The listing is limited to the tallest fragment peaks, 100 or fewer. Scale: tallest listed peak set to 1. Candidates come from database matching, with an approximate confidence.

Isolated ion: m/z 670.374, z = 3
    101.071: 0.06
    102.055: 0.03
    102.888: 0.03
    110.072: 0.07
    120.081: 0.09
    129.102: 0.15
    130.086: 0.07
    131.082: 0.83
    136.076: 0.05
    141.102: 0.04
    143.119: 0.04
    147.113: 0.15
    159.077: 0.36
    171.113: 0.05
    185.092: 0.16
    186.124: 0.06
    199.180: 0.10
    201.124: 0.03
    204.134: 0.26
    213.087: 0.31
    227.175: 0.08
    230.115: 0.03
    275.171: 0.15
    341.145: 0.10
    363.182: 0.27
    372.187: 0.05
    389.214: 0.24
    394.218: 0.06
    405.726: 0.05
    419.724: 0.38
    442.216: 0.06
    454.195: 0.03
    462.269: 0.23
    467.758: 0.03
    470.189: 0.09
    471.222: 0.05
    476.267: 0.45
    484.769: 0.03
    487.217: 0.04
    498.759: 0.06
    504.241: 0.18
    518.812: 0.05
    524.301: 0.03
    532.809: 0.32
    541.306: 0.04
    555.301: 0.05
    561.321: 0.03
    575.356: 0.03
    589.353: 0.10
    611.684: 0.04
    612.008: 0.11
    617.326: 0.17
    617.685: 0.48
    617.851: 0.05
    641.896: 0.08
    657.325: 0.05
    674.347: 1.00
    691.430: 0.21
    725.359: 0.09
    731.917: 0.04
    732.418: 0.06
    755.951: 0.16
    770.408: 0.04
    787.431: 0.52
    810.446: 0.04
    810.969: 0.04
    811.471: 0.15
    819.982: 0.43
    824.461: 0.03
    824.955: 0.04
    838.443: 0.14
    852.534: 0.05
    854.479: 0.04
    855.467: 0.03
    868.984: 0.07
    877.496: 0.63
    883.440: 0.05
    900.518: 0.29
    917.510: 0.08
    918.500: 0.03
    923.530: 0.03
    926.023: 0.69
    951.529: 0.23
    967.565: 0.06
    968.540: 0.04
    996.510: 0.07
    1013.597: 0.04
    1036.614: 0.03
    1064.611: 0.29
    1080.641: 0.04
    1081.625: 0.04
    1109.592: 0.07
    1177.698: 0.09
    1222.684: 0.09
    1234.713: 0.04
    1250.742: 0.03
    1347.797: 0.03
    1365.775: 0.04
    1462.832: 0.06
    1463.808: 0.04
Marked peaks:
101.071	immonium Q
102.055	immonium E
129.102	y1-H2O
130.086	y1-NH3
131.082	a2
143.119	int(LG-CO)
147.113	y1
159.077	b2
171.113	int(LG)
185.092	int(PD-CO)
186.124	y2-H2O
199.180	int(IL-CO)
204.134	y2
213.087	int(PD)
227.175	int(IL)
275.171	y3
341.145	int(PDQ)
372.187	y4-NH3
389.214	y4
394.218	y8++
442.216	b8++
470.189	int(PDQE)
487.217	y5-NH3
498.759	b9++
504.241	y5
555.301	b10++
617.326	y6
617.685	y17+++
641.896	y12++
657.325	y7-NH3
674.347	y7
691.430	y13++
725.359	int(PDQEVR)
755.951	y14++
770.408	y8-NH3
787.431	y8
810.969	y15-H2O++
811.471	y15-NH3++
819.982	y15++
868.984	y16-NH3++
877.496	y16++
900.518	y9
917.510	y17-NH3++
926.023	y17++
996.510	b9
1013.597	y10
1109.592	b10
1222.684	b11
Candidates:
* SAPDQEVRILLLGLDNAGK (prob. 99%)
Elemental formula: C87H149N25O29 | Theoretical neutral mass: 2008.0953 Da | Intensity explained: 68% | Cleavages seen: 17 of 18 | From protein: ADP-ribosylation factor-like protein 3 (Arl3, Q9WUL7) | Protein positions: 12-30 | Organism: Mus musculus

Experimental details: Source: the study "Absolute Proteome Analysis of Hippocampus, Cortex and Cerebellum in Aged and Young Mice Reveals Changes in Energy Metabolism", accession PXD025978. This one is from Mus musculus. Experimental condition: strain: C57BL/10J; extract: SDS lysate, MED FASP LysC and trypsin digest. The digestion used trypsin. MS instrument: Q Exactive HF | fragmentation: HCD.